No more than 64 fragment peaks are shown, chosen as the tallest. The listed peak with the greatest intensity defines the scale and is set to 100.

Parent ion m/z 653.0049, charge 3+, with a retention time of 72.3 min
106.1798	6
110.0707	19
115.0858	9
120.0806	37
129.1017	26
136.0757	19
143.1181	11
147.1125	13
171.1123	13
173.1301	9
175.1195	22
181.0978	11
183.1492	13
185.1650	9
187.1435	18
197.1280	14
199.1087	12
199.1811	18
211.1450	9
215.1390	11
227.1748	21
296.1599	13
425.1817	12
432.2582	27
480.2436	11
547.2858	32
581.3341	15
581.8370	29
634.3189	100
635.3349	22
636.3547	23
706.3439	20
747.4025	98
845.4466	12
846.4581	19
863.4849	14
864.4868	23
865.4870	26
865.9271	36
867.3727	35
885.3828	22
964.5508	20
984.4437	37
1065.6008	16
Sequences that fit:
- LLPPTPSAC[+57.0215]SSVISDSVAR - 90%
PTMs: carbamidomethylation on C9
Explained intensity: 39%
Bond coverage: 6 of 18
Protein match: Uncharacterized protein (TGME49_207370, S8GKV7)
Residues whose order the peaks leave open: P3-V12, S16-A18
Peak assignments:
106.1798	6 [none]
110.0707	19 [none]
115.0858	9 [none]
120.0806	37 [none]
129.1017	26 [none]
136.0757	19 [none]
143.1181	11 [none]
147.1125	13 [none]
171.1123	13 [none]
173.1301	9 [none]
175.1195	22 [y1]
181.0978	11 [none]
183.1492	13 [none]
185.1650	9 [none]
187.1435	18 [none]
197.1280	14 [none]
199.1087	12 [none]
199.1811	18 [a2]
211.1450	9 [none]
215.1390	11 [none]
227.1748	21 [b2]
296.1599	13 [int(PPT)]
425.1817	12 [none]
432.2582	27 [y4]
480.2436	11 [int(PPTPS)]
547.2858	32 [y5]
581.3341	15 [none]
581.8370	29 [none]
634.3189	100 [y6]
635.3349	22 [none]
636.3547	23 [none]
706.3439	20 [none]
747.4025	98 [y7]
845.4466	12 [none]
846.4581	19 [none]
863.4849	14 [none]
864.4868	23 [none]
865.4870	26 [none]
865.9271	36 [y17^2]
867.3727	35 [none]
885.3828	22 [none]
964.5508	20 [none]
984.4437	37 [none]
1065.6008	16 [none]

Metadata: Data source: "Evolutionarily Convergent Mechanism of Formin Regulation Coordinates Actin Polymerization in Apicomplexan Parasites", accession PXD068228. Organism: Toxoplasma gondii ME49. Digestion: trypsin. Acquired on Orbitrap Eclipse.